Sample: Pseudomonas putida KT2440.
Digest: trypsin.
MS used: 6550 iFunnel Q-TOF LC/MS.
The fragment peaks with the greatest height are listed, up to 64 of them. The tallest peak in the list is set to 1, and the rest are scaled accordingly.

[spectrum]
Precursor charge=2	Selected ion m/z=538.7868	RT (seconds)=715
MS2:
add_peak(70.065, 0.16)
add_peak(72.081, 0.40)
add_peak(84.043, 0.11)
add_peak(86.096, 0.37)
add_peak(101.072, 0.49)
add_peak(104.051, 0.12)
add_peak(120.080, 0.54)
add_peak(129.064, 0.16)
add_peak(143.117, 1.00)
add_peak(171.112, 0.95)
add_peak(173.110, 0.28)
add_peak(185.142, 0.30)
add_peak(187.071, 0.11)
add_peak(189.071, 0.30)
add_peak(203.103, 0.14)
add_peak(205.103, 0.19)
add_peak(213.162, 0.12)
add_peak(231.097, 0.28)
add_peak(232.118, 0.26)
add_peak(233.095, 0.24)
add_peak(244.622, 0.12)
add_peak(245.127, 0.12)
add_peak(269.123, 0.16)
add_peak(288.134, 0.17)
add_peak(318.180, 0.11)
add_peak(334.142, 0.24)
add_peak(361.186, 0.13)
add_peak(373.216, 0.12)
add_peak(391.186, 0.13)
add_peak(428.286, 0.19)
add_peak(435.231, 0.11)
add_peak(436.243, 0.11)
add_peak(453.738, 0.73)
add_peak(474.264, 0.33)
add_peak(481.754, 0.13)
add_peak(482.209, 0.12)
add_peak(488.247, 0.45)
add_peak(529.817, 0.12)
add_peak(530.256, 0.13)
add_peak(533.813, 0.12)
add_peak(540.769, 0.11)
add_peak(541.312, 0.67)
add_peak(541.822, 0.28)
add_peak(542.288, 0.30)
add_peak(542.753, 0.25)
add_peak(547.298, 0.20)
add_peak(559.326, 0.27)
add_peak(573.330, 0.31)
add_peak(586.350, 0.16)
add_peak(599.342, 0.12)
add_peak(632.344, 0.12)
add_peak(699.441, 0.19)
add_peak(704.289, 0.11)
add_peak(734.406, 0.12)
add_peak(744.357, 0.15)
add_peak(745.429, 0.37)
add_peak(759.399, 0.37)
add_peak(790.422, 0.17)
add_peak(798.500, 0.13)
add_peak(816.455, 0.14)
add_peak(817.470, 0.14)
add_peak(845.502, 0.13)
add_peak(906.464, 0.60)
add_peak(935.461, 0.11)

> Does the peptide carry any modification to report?
The answer is no.

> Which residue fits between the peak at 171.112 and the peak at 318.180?
A residue mass of 147.068, that of phenylalanine (F), matches the observed gap of 147.068.

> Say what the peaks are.
361.186 (y3+), 474.264 (y4+), 573.330 (y5+), 759.399 (y7+), 906.464 (y8+), 453.738 (y8++), 171.112 (b2+), 318.180 (b3+), 143.117 (a2+), 72.081 (imm V), 84.043 (imm E-H2O), 86.096 (imm L/I), 120.080 (imm F)

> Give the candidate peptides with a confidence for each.
AVFGEVIEGR (prob. 98%)

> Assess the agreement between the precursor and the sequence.
Calculated m/z 538.7904 implies an error of -6.6 ppm.